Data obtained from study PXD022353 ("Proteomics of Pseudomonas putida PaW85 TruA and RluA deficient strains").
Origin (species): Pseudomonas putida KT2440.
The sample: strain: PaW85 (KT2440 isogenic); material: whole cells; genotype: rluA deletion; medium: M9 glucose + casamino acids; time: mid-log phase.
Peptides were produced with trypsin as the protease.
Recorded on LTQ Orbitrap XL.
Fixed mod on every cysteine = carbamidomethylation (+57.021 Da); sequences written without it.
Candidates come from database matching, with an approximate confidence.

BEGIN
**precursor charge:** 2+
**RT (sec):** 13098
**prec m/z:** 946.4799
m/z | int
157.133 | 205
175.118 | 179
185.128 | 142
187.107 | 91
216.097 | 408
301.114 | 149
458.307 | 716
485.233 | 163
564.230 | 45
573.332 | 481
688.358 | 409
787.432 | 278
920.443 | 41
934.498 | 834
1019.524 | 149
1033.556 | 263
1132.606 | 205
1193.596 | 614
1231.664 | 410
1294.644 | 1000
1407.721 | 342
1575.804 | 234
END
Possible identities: {"AIGDQLTCVFVDN[+0.9840]GLLR": 0.99}
Formula: C82H134N22O27S
Theoretical neutral mass: 1890.9509 Da
Precursor mass error: -3.0 ppm
Backbone bonds with an ion: 11 of 16
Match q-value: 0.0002
Source protein: GMP synthase [glutamine-hydrolyzing] (guaA, Q88P21)
Protein positions: 250-266
Organism: Pseudomonas putida
Precursor neutral mass: 1890.945 Da
Order taken from the database: A1-I2, G3-Q5, G14-L16
Marked peaks: 175.118 is y1 | 458.307 is y4 | 573.332 is y5 | 688.358 is y6 | 787.432 is y7 | 934.498 is y8 | 1033.556 is y9 | 1193.596 is y10 | 1294.644 is y11 | 1407.721 is y12 | 185.128 is b2 | 485.233 is b5 | 157.133 is a2 | 301.114 is internal GDQ